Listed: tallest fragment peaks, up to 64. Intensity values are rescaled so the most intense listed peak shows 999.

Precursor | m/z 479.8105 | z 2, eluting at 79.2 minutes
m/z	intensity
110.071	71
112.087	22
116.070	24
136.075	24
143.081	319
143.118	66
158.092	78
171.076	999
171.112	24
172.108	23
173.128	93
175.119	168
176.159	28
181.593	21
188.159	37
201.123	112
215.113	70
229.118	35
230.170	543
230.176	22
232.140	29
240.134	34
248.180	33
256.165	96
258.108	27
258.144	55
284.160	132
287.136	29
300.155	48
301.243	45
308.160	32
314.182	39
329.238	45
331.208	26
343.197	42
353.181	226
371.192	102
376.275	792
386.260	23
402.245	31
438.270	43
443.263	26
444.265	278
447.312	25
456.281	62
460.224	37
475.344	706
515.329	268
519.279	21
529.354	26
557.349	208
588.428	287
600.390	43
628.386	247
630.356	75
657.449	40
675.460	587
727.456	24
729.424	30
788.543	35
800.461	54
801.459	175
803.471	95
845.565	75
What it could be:
1) [+42.0106]-AVASVLK[+229.1629], probability 85%
2) [+42.0106]-AVASLVK[+229.1629], probability 10%
These differ by one swap of neighbours.
Modified residues: acetylation on the N-terminus and a TMT 6/10/11-plex tag on K7 | Calculated mass: 957.6062 Da | Mass error: +0.3 ppm | Protein: Serine/threonine-protein kinase 35 (A0A480YXI8) | Position in protein: 1-7 | Neutral mass: 957.606 Da
Assignments (best match):
230.170,intact tag
240.134,int(VAS-H2O)
256.165,a(3)
258.144,int(VAS)
284.160,b(3)
343.197,a(4)
353.181,b(4)-H2O
371.192,b(4)
376.275,y(1)
588.428,y(3)
657.449,y(4)-H2O
675.460,y(4)
845.565,y(6)

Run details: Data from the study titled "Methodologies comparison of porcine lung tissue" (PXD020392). Sample species: Sus scrofa domesticus. Lung proteins extracted by boiling in SDS/NP-40 lysis buffer, BCA and in-gel quantitation, TMT 11-plex labelling, peptide fractionation, Orbitrap LC-MS with MS2, SPS-MS3 or RTS-MS3 acquisition. Conditions of this sample: material: lung tissue; tmt mix: control and hydrogen sulfide inhalation lung samples; fraction: fraction 4. Digestion enzyme: trypsin. The fragmentation method was HCD, and the measurements were made on Orbitrap Fusion Lumos.